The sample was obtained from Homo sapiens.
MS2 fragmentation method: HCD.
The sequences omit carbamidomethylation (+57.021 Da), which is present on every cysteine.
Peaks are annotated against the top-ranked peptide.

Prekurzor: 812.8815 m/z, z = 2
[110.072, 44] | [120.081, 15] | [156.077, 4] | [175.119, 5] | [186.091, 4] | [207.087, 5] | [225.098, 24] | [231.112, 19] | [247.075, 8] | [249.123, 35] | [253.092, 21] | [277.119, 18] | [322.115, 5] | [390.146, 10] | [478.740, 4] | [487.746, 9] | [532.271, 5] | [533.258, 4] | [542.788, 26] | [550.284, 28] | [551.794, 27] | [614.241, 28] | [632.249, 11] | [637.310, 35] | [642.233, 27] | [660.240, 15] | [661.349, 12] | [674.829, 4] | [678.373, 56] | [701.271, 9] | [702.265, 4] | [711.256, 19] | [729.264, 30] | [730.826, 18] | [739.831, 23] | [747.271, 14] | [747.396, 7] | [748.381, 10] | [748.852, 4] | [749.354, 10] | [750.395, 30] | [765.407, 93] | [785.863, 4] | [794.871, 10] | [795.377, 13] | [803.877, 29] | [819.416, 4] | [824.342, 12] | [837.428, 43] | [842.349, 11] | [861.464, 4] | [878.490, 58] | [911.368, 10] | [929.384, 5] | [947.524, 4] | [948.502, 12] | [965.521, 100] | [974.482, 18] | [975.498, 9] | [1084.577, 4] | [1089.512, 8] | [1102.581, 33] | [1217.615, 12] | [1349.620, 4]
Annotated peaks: 110.072 = immonium H | 120.081 = immonium F | 207.087 = int HS-18 | 225.098 = int HS | 247.075 = int MD | 249.123 = a2 | 253.092 = int DH | 277.119 = b2 | 390.146 = b3-18 | 532.271 = int PFMR | 542.788 = y9-18(2+) | 551.794 = y9(2+) | 632.249 = a5 | 642.233 = b5-18 | 660.240 = b5 | 661.349 = y5-17 | 674.829 = y11(2+) | 678.373 = y5 | 729.264 = b6-18 | 730.826 = b12-18(2+) | 739.831 = b12(2+) | 747.271 = b6 | 747.396 = y6-18 | 748.381 = y6-17 | 765.407 = y6 | 803.877 = p-18(2+) | 842.349 = b7-18 | 861.464 = y7-17 | 878.490 = y7 | 929.384 = b8-18 | 948.502 = y8-17 | 965.521 = y8 | 1084.577 = y9-18 | 1102.581 = y9 | 1217.615 = y10
Suggested sequence: EFMDHSISPFMRK
Match confidence: high, 99%
Modifications: none; Chemical formula: C72H109N19O20S2; Precursor mass error: -3.3 ppm; Bonds covered: 8 of 12; Residues whose order the peaks leave open: E1-F2, P9-R12